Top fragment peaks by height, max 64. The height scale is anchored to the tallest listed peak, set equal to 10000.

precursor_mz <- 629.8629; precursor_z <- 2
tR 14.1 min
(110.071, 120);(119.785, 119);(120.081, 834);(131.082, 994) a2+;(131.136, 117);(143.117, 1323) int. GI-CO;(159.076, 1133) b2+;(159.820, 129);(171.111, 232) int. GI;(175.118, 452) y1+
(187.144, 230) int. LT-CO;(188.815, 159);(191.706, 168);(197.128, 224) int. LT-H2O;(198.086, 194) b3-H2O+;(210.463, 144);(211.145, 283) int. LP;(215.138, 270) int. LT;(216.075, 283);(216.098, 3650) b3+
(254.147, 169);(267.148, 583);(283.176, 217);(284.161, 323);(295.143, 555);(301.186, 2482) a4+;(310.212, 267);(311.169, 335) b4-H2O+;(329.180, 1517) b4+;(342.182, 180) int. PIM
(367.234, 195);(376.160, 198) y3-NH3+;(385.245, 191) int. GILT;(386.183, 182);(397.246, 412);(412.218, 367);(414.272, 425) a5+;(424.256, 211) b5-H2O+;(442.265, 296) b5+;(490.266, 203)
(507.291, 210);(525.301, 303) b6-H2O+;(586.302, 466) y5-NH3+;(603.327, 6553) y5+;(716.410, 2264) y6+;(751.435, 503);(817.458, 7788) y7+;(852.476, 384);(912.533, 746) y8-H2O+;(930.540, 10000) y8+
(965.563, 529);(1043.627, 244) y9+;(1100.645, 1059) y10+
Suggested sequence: SAGILTLPIMSR (very strong, 99%)
Error: -0.2 ppm
Backbone bonds with an ion: 7 of 11
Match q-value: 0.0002
Precursor neutral mass: 1257.711 Da
Stretches of unproven order: S1-A2, P8-S11

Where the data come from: The proteins had been digested by trypsin. MS instrument: Orbitrap Fusion Lumos.